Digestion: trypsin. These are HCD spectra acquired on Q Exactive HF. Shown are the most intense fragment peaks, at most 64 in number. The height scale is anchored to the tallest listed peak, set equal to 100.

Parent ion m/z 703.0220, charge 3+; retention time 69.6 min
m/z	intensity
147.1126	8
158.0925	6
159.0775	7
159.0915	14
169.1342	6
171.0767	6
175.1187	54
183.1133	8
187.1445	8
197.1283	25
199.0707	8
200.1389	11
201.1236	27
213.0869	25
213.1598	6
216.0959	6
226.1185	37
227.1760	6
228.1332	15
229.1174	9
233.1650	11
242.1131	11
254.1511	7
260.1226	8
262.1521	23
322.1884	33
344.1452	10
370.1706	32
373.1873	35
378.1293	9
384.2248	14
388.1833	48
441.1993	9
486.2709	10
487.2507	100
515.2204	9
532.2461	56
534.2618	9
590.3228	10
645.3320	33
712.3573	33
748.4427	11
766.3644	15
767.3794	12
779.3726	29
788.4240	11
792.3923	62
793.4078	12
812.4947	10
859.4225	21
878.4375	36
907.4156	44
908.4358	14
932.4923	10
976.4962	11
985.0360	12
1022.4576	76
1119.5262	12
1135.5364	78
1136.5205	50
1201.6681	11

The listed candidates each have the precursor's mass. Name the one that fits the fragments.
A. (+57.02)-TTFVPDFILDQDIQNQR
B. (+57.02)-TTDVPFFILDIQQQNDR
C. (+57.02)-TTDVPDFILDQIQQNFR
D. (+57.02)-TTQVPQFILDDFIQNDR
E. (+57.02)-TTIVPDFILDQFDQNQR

D - (+57.02)-TTQVPQFILDDFIQNDR. Counting the matched b and y ions gives 3 for A, 4 for B, 4 for C, 13 for D and 4 for E.

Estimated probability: 90%
Assigned peaks: 158.0925 -> y1-NH3; 159.0775 -> b1; 169.1342 -> internal VP-CO; 175.1187 -> y1; 197.1283 -> internal VP; 200.1389 -> internal QV-CO; 201.1236 -> internal LD-CO; 226.1185 -> internal PQ; 227.1760 -> internal IL; 228.1332 -> internal QV; 229.1174 -> internal LD; 242.1131 -> b2-H2O; 260.1226 -> b2; 344.1452 -> internal LDD; 370.1706 -> b3-H2O; 373.1873 -> internal PQF; 378.1293 -> internal DDF; 388.1833 -> b3; 486.2709 -> internal PQFI; 487.2507 -> b4; 515.2204 -> y4-NH3; 532.2461 -> y4; 645.3320 -> y5; 712.3573 -> b6; 792.3923 -> y6; 859.4225 -> b7; 907.4156 -> y7; 1022.4576 -> y8; 1135.5364 -> y9